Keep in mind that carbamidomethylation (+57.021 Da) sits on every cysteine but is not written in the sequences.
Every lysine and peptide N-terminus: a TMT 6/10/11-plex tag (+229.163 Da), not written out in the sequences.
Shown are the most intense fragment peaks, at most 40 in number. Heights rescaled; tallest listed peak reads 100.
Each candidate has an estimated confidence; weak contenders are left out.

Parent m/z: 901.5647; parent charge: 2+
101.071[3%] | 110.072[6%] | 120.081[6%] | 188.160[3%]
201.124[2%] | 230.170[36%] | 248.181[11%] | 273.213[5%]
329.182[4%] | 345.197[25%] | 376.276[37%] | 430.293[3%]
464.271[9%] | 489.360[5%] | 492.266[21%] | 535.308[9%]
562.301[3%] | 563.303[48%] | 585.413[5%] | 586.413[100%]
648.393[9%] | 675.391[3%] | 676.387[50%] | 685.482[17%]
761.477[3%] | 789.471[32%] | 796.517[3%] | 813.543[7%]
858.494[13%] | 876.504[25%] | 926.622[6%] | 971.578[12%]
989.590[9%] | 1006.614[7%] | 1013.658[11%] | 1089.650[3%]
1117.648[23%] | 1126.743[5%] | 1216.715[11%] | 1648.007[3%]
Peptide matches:
#1 DFALLSLQVPLK (prob. 0.99)
PTMs: only the fixed ones
Chemical formula: C80[13C]8H146N16[15N]2O21
Calculated monoisotopic mass: 1801.1119 Da
Precursor error: +1.6 ppm
Intensity explained: 92%
Bonds covered: 11 of 11
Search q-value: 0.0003
Neutral mass: 1801.115 Da
Residues whose order the peaks leave open: none
Peak annotations: Imm-Q at 101.07 | Imm-F at 120.08 | internal LS at 201.12 | cleaved tag at 230.17 | internal SLQ at 329.18 | b1+ at 345.20 | y1+ at 376.28 | a2+ at 464.27 | y2+ at 489.36 | b2+ at 492.27 | a3+ at 535.31 | b3+ at 563.30 | y3+ at 586.41 | a4+ at 648.39 | b4+ at 676.39 | y4+ at 685.48 | a5+ at 761.48 | b5+ at 789.47 | y5-NH3+ at 796.52 | y5+ at 813.54 | b6-H2O+ at 858.49 | b6+ at 876.50 | y6+ at 926.62 | b7-H2O+ at 971.58 | b7+ at 989.59 | y7+ at 1013.66 | a8+ at 1089.65 | b8+ at 1117.65 | y8+ at 1126.74 | b9+ at 1216.72

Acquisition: The sample derives from Homo sapiens. Experimental condition: run type: fraction series; material: synovial tissue; mixed groups: rheumatoid arthritis pools and osteoarthritis pools; extract: high pH reversed-phase peptide fraction. Proteins were digested with trypsin. Acquired on Q Exactive with HCD.